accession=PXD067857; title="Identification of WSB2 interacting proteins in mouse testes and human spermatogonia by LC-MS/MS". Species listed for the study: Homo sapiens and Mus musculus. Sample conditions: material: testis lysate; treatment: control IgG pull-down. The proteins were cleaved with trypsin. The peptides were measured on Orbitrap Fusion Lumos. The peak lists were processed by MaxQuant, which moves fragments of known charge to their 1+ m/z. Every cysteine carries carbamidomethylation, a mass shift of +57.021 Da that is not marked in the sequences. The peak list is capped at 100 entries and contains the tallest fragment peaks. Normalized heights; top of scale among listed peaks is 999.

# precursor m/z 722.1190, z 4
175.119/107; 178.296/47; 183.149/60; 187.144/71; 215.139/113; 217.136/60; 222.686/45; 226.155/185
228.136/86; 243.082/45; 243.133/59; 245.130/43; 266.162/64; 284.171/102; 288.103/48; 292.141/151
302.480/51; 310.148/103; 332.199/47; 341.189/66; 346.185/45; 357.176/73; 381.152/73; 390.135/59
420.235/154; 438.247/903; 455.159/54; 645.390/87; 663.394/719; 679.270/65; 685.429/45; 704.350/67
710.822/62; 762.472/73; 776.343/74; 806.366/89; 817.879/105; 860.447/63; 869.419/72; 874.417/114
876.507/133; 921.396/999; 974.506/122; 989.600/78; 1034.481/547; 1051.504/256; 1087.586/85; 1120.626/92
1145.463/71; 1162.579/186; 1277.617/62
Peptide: LEERYDDLKEEMTLMLNVPKPGHK
Estimated probability: 0.99
Formula: C126H205N33O40S2
Theoretical neutral mass: 2884.4463 Da
Precursor mass error: +0.2 ppm
Bonds covered: 15 of 23
Protein match: Unconventional myosin-Va (Myo5a, Q99104)
Location: 1088-1111
Species: Mus musculus
Precursor neutral mass: 2884.447 Da
Order not fixed by the main ion series: L1-E2, E3-D6, T13-L14, P19-K20, H23-K24
Annotated peaks: 215.139: a(2) | 217.136: int LM-CO | 226.155: int PK | 228.136: int LN | 243.133: b(2) | 245.130: int LM | 266.162: y(2)-H2O | 284.171: y(2) | 292.141: int PGH | 332.199: y(6)++ | 341.189: y(3) | 390.135: int EEM | 420.235: y(4)-H2O | 438.247: y(4) | 663.394: y(6) | 710.822: b(11)++ | 762.472: y(7) | 776.343: b(12)++ | 806.366: b(6) | 817.879: b(13)-H2O++ | 874.417: b(14)-H2O++ | 876.507: y(8) | 921.396: b(7) | 974.506: y(17)-NH3++ | 989.600: y(9) | 1034.481: b(8) | 1120.626: y(10) | 1162.579: b(9)